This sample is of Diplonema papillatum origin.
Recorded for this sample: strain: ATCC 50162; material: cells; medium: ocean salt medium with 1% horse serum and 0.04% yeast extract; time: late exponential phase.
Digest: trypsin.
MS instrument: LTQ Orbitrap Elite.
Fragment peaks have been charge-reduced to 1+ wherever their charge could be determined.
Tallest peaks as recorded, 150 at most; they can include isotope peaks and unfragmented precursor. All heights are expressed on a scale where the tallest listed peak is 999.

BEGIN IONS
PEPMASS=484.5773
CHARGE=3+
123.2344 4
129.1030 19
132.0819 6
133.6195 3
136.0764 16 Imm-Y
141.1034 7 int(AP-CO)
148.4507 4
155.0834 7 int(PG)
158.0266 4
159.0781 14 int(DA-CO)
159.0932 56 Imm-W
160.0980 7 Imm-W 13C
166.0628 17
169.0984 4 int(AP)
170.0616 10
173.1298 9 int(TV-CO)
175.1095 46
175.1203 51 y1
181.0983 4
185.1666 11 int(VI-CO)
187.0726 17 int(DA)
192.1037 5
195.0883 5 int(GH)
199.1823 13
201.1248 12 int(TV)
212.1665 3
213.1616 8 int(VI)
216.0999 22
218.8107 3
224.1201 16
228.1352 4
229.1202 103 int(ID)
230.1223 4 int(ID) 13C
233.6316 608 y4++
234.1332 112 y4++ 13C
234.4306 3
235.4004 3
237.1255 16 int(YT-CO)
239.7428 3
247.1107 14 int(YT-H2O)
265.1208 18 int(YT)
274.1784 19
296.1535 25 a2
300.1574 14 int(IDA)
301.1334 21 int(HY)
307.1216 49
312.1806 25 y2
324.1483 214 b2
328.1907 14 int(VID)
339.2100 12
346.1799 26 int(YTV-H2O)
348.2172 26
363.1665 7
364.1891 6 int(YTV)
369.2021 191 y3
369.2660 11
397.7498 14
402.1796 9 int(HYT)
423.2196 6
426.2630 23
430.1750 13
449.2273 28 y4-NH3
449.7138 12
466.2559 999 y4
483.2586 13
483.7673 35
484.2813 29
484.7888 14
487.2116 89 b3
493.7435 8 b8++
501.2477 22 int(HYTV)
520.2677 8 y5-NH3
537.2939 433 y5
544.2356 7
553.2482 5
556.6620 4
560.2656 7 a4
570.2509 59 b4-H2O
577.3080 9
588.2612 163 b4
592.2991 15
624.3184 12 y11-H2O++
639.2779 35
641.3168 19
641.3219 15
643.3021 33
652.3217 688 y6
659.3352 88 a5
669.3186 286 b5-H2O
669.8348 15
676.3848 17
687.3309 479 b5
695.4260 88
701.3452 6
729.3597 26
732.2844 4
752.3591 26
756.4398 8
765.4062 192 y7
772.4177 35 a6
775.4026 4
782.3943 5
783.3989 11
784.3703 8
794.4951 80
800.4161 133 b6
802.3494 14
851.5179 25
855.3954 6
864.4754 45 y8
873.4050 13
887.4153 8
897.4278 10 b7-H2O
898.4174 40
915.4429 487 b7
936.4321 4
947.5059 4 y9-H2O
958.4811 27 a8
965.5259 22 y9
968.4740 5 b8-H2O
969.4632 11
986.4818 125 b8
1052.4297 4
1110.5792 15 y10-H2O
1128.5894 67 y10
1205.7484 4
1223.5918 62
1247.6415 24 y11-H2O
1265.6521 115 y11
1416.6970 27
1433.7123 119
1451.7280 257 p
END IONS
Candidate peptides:
  WHYTVIDAPGHR, 99%
PTMs: none
Formula: C67H94N20O17
Theoretical neutral mass: 1450.7106 Da
Precursor mass error: -0.4 ppm
Matched intensity: 84%
Cleavages seen: 11 of 11
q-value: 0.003
Source protein: Elongation factor 1 alpha-like protein (C1K9U9)
Order not fixed by the main ion series: none